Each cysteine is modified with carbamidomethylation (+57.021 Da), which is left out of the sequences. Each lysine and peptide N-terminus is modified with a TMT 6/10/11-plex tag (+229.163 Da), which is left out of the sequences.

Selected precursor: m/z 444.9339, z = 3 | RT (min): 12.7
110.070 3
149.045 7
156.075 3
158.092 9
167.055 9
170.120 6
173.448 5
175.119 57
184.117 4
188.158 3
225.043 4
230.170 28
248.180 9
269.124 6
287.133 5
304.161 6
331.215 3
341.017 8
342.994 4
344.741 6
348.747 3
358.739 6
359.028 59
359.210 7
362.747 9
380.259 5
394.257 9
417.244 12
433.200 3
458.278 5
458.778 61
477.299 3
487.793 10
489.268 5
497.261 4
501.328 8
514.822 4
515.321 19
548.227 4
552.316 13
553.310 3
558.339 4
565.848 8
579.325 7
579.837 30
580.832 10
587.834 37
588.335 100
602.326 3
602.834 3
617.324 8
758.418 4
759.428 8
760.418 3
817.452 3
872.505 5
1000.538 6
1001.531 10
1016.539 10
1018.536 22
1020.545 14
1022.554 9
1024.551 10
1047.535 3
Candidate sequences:
* EKAEIER [confident]
Mods: only the fixed ones; Formula: C52[13C]8H103N13[15N]2O18; Precursor mass error: -1.2 ppm; Matched intensity: 36%; Backbone bonds with an ion: 6 of 6; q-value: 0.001; Stretches of unproven order: none
Identified fragments: y1-NH3 158.09 | y1 175.12 | tag ion 230.17 | y2-NH3 287.13 | y2 304.16 | a1 331.22 | b2²⁺ 358.74 | b1 359.21 | b3²⁺ 394.26 | y3 417.24 | b4²⁺ 458.78 | y6²⁺ 487.79 | b5²⁺ 515.32 | b6²⁺ 579.84 | y5 617.32

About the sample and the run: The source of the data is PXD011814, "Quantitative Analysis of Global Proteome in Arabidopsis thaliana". This one is from Arabidopsis thaliana. Sample details: material: seedling. Enzyme used for proteolysis: trypsin. Peptides were fragmented with HCD and the spectra were recorded on Q Exactive.